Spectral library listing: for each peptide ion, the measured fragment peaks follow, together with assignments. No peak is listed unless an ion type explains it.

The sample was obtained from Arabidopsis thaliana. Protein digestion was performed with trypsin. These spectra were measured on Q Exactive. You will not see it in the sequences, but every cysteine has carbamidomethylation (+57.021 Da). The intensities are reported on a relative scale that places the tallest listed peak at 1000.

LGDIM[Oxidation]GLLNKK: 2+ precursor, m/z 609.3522
389.247;280 (y3)
410.246;193 (y7++)
466.787;424 (y8++)
492.300;141 (y9-CH4SO++)
502.334;284 (y4)
520.812;285 (y10-CH4SO++)
524.296;209 (y9++)
552.812;616 (y10++)
577.352;772 (precursor-CH4SO++)
600.346;135 (precursor-H2O++)
603.278;112 (b6)
655.425;70 (y6-NH3)
672.443;999 (y6)
716.359;119 (b7)
819.477;1000 (y7)
868.562;131 (y8-CH4SO)
932.563;177 (y8)
1040.613;243 (y10-CH4SO)
1047.592;185 (y9)
1104.611;357 (y10)
Probability: 0.99

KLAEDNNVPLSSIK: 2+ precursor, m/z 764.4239
644.399;842 (y6)
743.471;101 (y7)
768.354;50 (b7-NH3)
785.384;141 (b7)
867.426;81 (b8-NH3)
884.447;620 (b8)
971.555;172 (y9)
1086.584;235 (y10)
1215.623;329 (y11)
1250.636;186 (b12-H2O)
1268.655;207 (b12)
1286.663;1000 (y12)
1399.745;393 (y13)
Probability: 0.99